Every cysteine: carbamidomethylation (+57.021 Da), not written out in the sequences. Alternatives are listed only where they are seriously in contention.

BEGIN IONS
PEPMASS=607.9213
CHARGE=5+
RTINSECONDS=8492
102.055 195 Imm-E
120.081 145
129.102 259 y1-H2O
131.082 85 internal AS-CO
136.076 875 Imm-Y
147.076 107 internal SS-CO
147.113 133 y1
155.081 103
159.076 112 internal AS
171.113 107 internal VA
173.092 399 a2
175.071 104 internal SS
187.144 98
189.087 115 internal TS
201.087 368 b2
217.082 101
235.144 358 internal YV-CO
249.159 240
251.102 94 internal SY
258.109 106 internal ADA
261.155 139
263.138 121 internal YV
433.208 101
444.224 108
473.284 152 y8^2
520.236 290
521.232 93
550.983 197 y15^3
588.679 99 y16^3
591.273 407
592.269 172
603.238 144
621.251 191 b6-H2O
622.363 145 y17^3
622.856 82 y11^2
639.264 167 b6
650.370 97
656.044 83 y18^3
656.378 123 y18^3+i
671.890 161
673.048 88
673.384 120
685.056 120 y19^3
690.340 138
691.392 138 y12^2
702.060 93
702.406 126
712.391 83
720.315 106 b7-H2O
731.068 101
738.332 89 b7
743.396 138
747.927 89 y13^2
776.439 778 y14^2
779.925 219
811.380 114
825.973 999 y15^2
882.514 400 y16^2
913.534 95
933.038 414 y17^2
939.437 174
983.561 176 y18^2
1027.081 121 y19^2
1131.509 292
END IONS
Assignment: AETSSYVASSSTTIVGLHIADALRRSNTK
How sure: very high, 99%
Formula: C128H215N39O46
Monoisotopic mass: 3034.5683 Da
Mass error: +0.6 ppm
Bond coverage: 14 of 28
Protein: Dual specificity calcium/calmodulin-dependent 3',5'-cyclic nucleotide phosphodiesterase 1A (PDE1A, P54750)
Protein positions: 450-478
Species: Homo sapiens
Observed mass: 3034.570 Da
Order not fixed by the main ion series: A1-E2, T3-Y6, A8-S10, I19-D21, A22-T28
Another precursor seems to contribute: GDYFRYLSEVASGDNK (3+, m/z 607.62): 261.155 y2; 520.236 y5; 591.273 y6; 690.340 y7; 1131.509 b9

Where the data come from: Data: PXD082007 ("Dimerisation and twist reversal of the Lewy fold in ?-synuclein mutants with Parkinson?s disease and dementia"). Origin (species): Homo sapiens. Experimental condition: material: brain; extract: sarkosyl-insoluble fraction; clinical group: Parkinson's disease; method: label-free LC-MS/MS, Q Exactive Plus. The proteins were cleaved with trypsin. Ions fragmented via HCD.